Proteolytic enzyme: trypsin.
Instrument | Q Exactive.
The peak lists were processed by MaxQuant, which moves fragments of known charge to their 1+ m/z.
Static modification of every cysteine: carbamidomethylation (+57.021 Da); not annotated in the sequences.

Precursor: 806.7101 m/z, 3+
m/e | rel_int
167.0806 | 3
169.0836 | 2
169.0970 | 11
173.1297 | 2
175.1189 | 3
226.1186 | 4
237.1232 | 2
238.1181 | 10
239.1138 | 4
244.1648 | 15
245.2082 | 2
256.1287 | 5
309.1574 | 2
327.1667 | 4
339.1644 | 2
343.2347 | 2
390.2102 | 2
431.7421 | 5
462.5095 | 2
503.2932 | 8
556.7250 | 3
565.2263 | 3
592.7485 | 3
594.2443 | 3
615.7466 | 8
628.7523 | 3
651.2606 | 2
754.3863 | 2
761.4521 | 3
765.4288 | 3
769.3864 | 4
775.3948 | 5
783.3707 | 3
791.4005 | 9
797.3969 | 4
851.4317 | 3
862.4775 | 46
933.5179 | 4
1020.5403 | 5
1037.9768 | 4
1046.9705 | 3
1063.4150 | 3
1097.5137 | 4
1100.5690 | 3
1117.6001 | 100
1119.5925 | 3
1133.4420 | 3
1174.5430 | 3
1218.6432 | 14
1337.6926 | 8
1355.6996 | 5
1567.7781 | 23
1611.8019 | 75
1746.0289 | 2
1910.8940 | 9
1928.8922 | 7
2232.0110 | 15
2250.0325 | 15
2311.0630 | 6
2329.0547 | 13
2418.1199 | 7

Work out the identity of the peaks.
y1	175.12
y3	390.21
y4	503.29
y6	765.43
y7	862.48
y7(2+)	431.74
y8	933.52
y9	1020.54
y10	1117.60
y11	1218.64
y12	1355.70
y16	1928.89
y19	2250.03
b2	169.10
b3	226.12
b4	327.17
b9	1063.42
b11(2+)	651.26
y10-NH3	1100.57
y12-H2O	1337.69
y16-H2O	1910.89
y17-NH3(2+)	1037.98
y19-H2O	2232.01
y20-H2O	2329.05
b4-H2O	309.16
prec	2418.12
PGT-H2O internal	238.12
HT internal	239.11
PGT internal	256.13

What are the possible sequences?
APGTYSCYYHTPSAPYVLSQR [99%]

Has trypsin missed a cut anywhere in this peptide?
No site was missed.

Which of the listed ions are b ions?
b2, b3, b4, b9 and b11.

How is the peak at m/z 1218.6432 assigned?
The ion y11 accounts for m/z 1218.6432: the last 11 residues (TPSAPYVLSQR), charge 1+.

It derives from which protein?
Osteoclast-associated immunoglobulin-like receptor (OSCAR, Q8IYS5), residues 189 to 209.